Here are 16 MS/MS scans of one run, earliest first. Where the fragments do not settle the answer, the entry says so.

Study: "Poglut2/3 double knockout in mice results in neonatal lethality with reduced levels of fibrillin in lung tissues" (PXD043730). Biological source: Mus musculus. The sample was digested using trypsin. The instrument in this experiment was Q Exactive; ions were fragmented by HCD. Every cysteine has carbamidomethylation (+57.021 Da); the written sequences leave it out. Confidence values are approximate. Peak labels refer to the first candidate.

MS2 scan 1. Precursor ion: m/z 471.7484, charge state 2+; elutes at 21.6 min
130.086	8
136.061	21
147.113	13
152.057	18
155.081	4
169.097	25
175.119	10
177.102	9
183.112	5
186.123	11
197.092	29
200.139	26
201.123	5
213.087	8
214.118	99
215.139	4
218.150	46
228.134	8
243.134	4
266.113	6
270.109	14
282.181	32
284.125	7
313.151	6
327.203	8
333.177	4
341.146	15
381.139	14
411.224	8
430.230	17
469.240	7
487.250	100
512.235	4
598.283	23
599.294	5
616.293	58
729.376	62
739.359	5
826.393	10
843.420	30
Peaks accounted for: 487.250 (y5) | 729.376 (y7 +EI) | 843.420 (y8 +N) | 214.118 (b2 +VN) | 469.240 (y5-H2O) | 826.393 (y8-NH3) | 197.092 (b2-NH3) | 186.123 (a2) | 215.139 (EI-CO internal) | 243.134 (EI internal)
Top candidate: VNEIVPNAS (low)

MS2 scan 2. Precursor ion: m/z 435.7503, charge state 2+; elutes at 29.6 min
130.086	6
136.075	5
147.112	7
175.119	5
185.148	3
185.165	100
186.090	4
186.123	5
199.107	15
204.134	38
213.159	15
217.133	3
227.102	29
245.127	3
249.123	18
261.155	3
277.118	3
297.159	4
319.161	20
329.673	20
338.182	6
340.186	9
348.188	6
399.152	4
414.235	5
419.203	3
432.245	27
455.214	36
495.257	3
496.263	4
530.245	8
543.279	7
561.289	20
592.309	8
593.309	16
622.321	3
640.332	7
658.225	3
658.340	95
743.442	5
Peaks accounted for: 147.112 (y1 +K) | 561.289 (y5) | 658.340 (y6 +P) | 329.673 (y6^2) | 213.159 (b2 +VL) | 130.086 (y1-NH3) | 543.279 (y5-H2O) | 640.332 (y6-H2O) | 185.165 (a2)
Top candidate: VLPPSTEK (low)

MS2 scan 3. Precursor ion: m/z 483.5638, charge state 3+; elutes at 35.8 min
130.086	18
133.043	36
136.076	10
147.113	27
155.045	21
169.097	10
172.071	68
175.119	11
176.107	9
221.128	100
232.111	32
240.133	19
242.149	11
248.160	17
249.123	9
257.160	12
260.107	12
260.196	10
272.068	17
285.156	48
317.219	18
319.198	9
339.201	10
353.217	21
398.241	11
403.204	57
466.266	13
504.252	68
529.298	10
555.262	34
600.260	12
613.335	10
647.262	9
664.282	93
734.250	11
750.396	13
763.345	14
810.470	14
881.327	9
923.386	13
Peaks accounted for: 175.119 (y1 +R) | 403.204 (y4 +GNG) | 504.252 (y5 +T) | 664.282 (y6 +C) | 763.345 (y7 +V) | 923.386 (y8 +C) | 172.071 (b2 +GN) | 285.156 (b3 +L) | 398.241 (b4 +L) | 647.262 (y6-NH3) | 155.045 (b2-NH3) | 257.160 (a3) | 232.111 (CV-CO internal) | 242.149 (LQ internal) | 260.107 (CV internal) | 133.043 (imm(C(cam)))
Top candidate: GNLLQCVCTGNGR (very high)
Theoretical neutral mass: 1447.6660 Da
Precursor error: +2.4 ppm
Backbone bonds with an ion: 9 of 12
Species: Mus musculus
Looks chimeric with: TFDSSCHFFATK, charge 3, m/z 483.22; its peaks: 147.113 (y1) | 248.160 (y2) | 249.123 (b2) | 319.198 (y3) | 466.266 (y4) | 613.335 (y5) | 750.396 (y6)

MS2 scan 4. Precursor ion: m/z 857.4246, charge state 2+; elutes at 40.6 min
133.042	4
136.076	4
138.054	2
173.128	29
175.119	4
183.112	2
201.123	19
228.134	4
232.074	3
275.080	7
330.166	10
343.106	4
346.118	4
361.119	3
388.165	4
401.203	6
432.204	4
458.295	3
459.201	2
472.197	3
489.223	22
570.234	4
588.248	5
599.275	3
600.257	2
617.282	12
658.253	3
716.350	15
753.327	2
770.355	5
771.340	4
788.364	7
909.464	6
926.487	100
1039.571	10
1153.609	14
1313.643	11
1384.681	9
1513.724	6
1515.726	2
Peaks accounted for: no ion series assigned
Top candidate: none found

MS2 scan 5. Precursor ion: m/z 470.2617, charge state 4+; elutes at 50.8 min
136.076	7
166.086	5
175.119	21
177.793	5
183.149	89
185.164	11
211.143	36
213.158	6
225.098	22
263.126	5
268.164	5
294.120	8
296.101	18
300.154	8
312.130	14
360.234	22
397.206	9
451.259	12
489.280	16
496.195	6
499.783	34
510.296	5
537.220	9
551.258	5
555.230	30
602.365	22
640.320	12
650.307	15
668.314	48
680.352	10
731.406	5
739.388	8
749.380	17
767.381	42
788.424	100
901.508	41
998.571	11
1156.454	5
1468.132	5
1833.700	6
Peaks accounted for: 175.119 (y1 +R) | 360.234 (y3 +GK) | 489.280 (y4 +E) | 602.365 (y5 +L) | 731.406 (y6 +E) | 788.424 (y7 +G) | 901.508 (y8 +L) | 451.259 (y8^2) | 998.571 (y9 +P) | 499.783 (y9^2) | 225.098 (b2 +SH) | 312.130 (b3 +S) | 555.230 (b5 +WG) | 668.314 (b6 +I) | 767.381 (b7 +V) | 294.120 (b3-H2O) | 537.220 (b5-H2O) | 650.307 (b6-H2O) | 749.380 (b7-H2O) | 640.320 (a6) | 739.388 (a7) | 183.149 (LP-CO internal) | 185.164 (IV-CO internal) | 211.143 (LP internal) | 213.158 (IV internal) | 268.164 (PLG internal) | 300.154 (LGE internal) | 397.206 (PLGE internal) | 510.296 (PLGEL internal)
Top candidate: SHSWGIVLPLGELEGKR (very high)
Theoretical neutral mass: 1877.0159 Da
Precursor error: +0.9 ppm
Backbone bonds with an ion: 13 of 16
Species: Mus musculus

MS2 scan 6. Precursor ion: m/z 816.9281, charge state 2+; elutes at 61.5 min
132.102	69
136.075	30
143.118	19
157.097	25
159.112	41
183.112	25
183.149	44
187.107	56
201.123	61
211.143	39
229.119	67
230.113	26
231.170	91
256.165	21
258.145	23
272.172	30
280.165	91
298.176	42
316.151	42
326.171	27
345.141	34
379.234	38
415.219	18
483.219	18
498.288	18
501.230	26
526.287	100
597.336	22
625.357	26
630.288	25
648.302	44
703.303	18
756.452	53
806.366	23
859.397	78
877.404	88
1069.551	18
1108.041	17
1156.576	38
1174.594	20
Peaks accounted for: no ion series assigned
Top candidate: unassigned

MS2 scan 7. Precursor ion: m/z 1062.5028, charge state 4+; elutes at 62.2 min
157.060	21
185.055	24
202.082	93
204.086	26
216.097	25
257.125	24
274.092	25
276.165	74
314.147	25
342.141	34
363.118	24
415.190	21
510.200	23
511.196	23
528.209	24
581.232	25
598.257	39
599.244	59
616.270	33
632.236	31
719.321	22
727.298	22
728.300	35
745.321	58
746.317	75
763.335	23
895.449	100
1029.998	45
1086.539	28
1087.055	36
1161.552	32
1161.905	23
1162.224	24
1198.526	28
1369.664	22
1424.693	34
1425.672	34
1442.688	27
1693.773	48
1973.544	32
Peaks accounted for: no ion series assigned
Top candidate: unidentified

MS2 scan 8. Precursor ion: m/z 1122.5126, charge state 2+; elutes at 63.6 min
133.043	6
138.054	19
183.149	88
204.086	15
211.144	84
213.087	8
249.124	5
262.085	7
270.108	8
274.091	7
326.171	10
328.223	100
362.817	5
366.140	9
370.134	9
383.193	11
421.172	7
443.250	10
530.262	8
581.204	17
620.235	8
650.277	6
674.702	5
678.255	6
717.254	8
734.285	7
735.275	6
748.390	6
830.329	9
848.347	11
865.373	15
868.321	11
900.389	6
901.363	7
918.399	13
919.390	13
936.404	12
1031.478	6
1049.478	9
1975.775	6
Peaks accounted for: 328.223 (y3 +PIV) | 443.250 (y4 +D) | 748.390 (y7 +TFG) | 865.373 (b9) | 936.404 (b10 +A) | 1049.478 (b11 +I) | 370.134 (b5-H2O) | 620.235 (b7-H2O) | 848.347 (b9-NH3) | 918.399 (b10-H2O) | 919.390 (b10-NH3) | 1031.478 (b11-H2O) | 270.108 (GDP internal) | 326.171 (DPI internal) | 383.193 (GDPI internal) | 421.172 (TFGD internal) | 133.043 (imm(C(cam)))
Top candidate: GGTGDSYNLAIESACTFGDPIV (high)
Theoretical neutral mass: 2243.0052 Da
Precursor error: +2.4 ppm
Backbone bonds with an ion: 6 of 21
Species: Mus musculus

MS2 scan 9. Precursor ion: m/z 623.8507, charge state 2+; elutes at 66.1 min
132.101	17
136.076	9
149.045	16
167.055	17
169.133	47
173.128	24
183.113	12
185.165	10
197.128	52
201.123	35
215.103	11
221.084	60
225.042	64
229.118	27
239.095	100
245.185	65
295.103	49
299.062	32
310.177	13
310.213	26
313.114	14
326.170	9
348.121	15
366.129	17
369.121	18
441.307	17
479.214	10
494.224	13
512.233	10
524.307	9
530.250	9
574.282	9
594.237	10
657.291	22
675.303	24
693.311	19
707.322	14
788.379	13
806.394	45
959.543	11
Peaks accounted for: no ion series assigned
Top candidate: unidentified

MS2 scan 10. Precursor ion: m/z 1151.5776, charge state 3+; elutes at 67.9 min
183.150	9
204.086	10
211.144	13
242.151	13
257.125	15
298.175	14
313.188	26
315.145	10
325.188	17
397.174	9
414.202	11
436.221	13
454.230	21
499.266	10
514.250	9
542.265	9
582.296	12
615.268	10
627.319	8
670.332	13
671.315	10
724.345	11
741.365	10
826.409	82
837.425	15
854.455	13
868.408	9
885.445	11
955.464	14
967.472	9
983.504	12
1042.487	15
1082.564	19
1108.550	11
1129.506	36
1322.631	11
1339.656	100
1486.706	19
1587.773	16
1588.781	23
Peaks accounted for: no ion series assigned
Top candidate: unassigned

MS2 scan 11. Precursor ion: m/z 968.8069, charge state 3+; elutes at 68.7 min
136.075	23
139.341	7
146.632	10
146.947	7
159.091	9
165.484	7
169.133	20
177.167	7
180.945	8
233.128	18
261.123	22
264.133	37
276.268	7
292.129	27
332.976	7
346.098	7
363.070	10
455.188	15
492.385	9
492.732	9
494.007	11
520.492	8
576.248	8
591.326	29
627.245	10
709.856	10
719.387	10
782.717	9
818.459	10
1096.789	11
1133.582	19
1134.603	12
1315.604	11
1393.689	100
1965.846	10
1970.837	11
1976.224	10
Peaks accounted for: no ion series assigned
Top candidate: unidentified

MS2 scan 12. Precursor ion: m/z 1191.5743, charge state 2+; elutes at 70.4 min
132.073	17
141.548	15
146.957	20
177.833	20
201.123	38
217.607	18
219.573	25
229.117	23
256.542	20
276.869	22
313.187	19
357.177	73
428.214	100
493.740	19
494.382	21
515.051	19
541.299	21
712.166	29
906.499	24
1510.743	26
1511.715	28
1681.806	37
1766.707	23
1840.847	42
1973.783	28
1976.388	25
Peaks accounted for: no ion series assigned
Top candidate: unknown

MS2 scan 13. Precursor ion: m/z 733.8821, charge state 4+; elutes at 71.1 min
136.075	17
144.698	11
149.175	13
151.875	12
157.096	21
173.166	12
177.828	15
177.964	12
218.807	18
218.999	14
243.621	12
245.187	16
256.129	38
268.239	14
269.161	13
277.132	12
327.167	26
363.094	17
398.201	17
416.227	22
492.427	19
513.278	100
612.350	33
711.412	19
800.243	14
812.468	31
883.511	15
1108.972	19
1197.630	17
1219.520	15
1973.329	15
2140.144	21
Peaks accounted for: no ion series assigned
Top candidate: no reliable match

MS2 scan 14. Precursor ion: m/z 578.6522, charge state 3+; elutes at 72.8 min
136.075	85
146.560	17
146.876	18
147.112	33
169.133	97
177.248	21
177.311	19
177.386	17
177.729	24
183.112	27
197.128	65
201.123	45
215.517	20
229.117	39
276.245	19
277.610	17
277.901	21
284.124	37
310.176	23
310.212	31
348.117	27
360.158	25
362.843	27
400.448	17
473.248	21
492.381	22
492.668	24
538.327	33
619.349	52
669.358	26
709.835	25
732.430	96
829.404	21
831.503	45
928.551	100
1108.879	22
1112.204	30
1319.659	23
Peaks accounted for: 147.112 (y1 +K) | 619.349 (y5) | 310.176 (y5^2) | 732.430 (y6 +I) | 831.503 (y7 +V) | 928.551 (y8 +P) | 229.117 (b2 +EV) | 201.123 (a2) | 310.212 (LPV internal) | 360.158 (LDM internal) | 669.358 (PVILDM internal) | 136.075 (imm(Y))
Top candidate: EVVDSYLPVILDMIK (high)
Theoretical neutral mass: 1732.9321 Da
Precursor error: +1.5 ppm
Backbone bonds with an ion: 6 of 14
Species: Mus musculus

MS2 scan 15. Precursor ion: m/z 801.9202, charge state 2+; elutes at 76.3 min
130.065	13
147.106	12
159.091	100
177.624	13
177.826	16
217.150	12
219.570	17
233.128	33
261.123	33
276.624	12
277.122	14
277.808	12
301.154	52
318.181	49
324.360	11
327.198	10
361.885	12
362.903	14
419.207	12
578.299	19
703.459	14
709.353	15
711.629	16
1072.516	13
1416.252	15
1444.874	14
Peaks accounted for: no ion series assigned
Top candidate: none found

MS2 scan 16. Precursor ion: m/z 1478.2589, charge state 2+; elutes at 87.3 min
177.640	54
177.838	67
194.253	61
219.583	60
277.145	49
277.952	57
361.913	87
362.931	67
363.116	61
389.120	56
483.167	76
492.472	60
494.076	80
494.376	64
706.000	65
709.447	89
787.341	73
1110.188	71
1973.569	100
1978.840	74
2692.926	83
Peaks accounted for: no ion series assigned
Top candidate: unassigned